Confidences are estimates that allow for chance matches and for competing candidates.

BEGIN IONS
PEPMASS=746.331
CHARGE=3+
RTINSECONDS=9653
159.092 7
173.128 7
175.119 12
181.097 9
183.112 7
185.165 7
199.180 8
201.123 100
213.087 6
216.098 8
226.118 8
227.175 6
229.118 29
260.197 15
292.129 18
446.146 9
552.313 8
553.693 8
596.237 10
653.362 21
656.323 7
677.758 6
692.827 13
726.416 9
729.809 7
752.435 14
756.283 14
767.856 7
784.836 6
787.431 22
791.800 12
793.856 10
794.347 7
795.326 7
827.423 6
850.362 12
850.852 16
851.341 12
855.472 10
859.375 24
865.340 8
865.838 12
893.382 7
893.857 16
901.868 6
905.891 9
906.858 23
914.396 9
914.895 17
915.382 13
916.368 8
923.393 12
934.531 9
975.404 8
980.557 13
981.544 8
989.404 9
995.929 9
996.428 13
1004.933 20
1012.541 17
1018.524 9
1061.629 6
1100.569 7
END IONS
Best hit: DLYQMSDSQLYEAFTFLK + a calcium ion in place of two protons (+37.947 Da) (site open)
Certainty: 40%
Observed mass: 2235.971 Da
Interpreted peaks:
201.123  a2
216.098  internal SQ
229.118  b2
260.197  y2
292.129  internal YQ
726.416  y6
793.856  y13²⁺
850.362  y14-H2O²⁺
859.375  y14²⁺
914.396  y15-H2O²⁺
914.895  y15-NH3²⁺
995.929  y16-H2O²⁺
996.428  y16-NH3²⁺
1004.933  y16²⁺
1018.524  y8

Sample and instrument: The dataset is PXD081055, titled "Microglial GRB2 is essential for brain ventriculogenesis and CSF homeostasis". The sample originates from Mus musculus. The sample: material: whole brain; genotype: microglia-specific Grb2 knockout (Cx3cr1-Cre Grb2 fl/fl); health: hydrocephalus. Proteins were subjected to digestion with trypsin. Measured on Q Exactive Plus (HCD).